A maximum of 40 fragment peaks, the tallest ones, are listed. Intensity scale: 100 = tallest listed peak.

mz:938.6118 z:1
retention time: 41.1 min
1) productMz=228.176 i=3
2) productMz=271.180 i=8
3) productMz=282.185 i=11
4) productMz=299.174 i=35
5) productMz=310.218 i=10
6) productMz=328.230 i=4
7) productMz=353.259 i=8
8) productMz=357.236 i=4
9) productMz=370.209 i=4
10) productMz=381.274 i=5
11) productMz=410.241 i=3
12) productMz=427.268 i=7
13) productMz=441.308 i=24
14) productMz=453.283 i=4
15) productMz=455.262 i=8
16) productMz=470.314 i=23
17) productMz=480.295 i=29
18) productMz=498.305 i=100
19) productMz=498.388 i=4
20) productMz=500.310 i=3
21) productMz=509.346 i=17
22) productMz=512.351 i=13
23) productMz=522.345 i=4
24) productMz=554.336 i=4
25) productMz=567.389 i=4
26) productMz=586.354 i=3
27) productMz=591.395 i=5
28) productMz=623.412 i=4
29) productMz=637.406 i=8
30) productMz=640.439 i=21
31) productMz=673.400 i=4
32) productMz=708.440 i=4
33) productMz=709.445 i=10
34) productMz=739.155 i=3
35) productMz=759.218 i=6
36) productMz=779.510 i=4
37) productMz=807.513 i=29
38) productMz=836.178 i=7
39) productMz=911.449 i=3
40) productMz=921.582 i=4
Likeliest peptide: AQVKAPLVL, firm
Modified residues: none; Molecular formula: C44H79N11O11; Mass error: +9.0 ppm; Bonds covered: 5 of 8; From protein: Parkinson disease protein 7 (PARK7, Q99497); Residues: 179-187; Observed mass: 937.605 Da; Order not fixed by the main ion series: A1-V3, P6-L7
Fragment ions:
228.176,internal VK
271.180,a3
282.185,internal APL
299.174,b3
310.218,internal PLV
410.241,b4-17
427.268,b4
441.308,y4
470.314,a5
480.295,b5-18
498.305,b5
512.351,y5
623.412,y6-17
640.439,y6
708.440,b7
779.510,a8
807.513,b8
921.582,precursor-17

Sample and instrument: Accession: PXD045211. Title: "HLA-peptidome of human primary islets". Species of origin: Homo sapiens. Sample conditions: material: pancreatic islets; clinical group: non-diabetic donor; treatment: none (untreated); extract: HLA class I-bound peptides (W6/32 immunoprecipitation). Peptides analyzed as is, no protease digest. The measurements were made on timsTOF SCP.